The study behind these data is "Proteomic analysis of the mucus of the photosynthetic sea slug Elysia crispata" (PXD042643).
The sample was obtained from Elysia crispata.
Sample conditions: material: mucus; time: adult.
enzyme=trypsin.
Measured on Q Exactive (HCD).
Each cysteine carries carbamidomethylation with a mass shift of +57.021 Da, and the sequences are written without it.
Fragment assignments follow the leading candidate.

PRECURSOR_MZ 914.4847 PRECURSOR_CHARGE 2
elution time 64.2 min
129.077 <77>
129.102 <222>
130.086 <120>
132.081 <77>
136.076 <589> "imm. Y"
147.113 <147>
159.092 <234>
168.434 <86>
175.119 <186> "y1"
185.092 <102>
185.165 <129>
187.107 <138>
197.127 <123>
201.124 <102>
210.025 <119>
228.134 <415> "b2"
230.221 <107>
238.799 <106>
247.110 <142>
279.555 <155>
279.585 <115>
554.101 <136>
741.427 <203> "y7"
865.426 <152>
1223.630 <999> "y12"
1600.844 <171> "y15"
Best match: VQYTLPDGNVVEIGPAR
Confidence: probable, 90%
Modifications: none
Chemical formula: C81H130N22O26
Share of listed intensity explained: 50%
Bonds covered: 4 of 16
Protein's organism: Elysia crispata
Measured neutral mass: 1826.955 Da
Order taken from the database: V1-Q2, Y3-L5, P6-V10, V11-A16